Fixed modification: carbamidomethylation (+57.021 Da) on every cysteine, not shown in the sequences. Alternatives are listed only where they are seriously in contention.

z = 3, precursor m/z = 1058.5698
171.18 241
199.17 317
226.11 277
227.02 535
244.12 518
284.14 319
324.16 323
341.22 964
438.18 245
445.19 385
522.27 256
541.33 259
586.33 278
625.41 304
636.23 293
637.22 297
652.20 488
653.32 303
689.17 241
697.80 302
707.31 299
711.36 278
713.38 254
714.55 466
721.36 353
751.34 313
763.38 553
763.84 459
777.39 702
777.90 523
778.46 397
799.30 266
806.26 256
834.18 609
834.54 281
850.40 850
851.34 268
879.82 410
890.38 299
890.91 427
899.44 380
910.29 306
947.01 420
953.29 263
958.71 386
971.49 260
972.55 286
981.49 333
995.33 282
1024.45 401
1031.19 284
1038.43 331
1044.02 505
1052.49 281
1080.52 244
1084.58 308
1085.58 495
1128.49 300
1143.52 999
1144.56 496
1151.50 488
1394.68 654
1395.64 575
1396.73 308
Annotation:
* 244.12 = y_2 +PK
* 1394.68 = y_13
* 227.02 = b_2 +IL
* 445.19 = b_4 +AF
* 971.49 = b_9
* 1084.58 = b_10 +I
* 713.38 = b_13^2 +HFG
* 777.39 = b_14^2 +Q
* 834.18 = b_15^2 +I
* 890.91 = b_16^2 +I
* 226.11 = y_2-H2O
* 199.17 = a_2
* 697.80 = y_13^2 or y_19^3
* 1395.64 = y_13 13C
Interpretation: ILAFAHGFNIHFGQIIPPENVDVVMVAPK (high)
Elemental formula: C150H229N37O37S | Monoisotopic mass: 3172.6896 Da | Mass error: -0.6 ppm | Matched intensity: 24% | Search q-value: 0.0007 | Protein: Ketol-acid reductoisomerase (NADP(+)) (ilvC, Q10WP7) | Residues: 103-131 | Taxon: Trichodesmium erythraeum | Observed mass: 3172.688 Da | Order not fixed by the main ion series: A3-F4, A5-N9, H11-G13, P17-A27, P28-K29

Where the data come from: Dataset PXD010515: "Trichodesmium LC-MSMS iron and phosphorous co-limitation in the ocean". This sample is of Trichodesmium erythraeum IMS101 origin. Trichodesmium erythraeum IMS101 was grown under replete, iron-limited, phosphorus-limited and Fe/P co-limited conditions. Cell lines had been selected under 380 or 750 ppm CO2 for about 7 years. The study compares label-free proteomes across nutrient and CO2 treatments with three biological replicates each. Conditions of this sample: strain: IMS101. The protein sample was treated with trypsin for digestion. MS/MS acquired on Orbitrap Fusion. Fragment m/z values are accurate only to about 0.5.